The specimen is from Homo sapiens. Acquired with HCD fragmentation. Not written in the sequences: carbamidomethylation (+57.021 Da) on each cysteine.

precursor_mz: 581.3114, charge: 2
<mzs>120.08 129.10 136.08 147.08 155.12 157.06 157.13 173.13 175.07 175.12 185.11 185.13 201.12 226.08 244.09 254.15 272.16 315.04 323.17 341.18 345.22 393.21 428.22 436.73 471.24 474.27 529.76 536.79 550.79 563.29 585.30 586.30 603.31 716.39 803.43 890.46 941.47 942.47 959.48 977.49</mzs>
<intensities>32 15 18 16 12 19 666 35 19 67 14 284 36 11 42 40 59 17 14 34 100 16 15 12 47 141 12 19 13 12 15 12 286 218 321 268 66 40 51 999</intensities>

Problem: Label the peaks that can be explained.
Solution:
175.12: y1
345.22: y3
474.27: y4
603.31: y5
716.39: y6
803.43: y7
890.46: y8
977.49: y9
185.13: b2
272.16: b3
585.30: y5-H2O
393.21: y7-H2O++
436.73: y8-H2O++
959.48: y9-H2O
536.79: y10-H2O++
254.15: b3-H2O
341.18: b4-H2O
428.22: b5-H2O
157.13: a2
147.08: internal-SS-CO
157.06: internal-SS-H2O
173.13: internal-LS-CO
175.07: internal-SS
201.12: internal-LS

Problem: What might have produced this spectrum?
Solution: ALSSSIEEGLR
Probability correct: 99%

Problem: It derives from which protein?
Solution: E3 ubiquitin-protein ligase RING1 (RING1, Q06587), residues 136 to 146.

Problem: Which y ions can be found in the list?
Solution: y1, y3, y4, y5, y6, y7, y8 and y9.

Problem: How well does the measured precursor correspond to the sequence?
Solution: That is an error of +3.9 ppm, since the calculated m/z is 581.3091.

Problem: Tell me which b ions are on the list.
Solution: b2 and b3.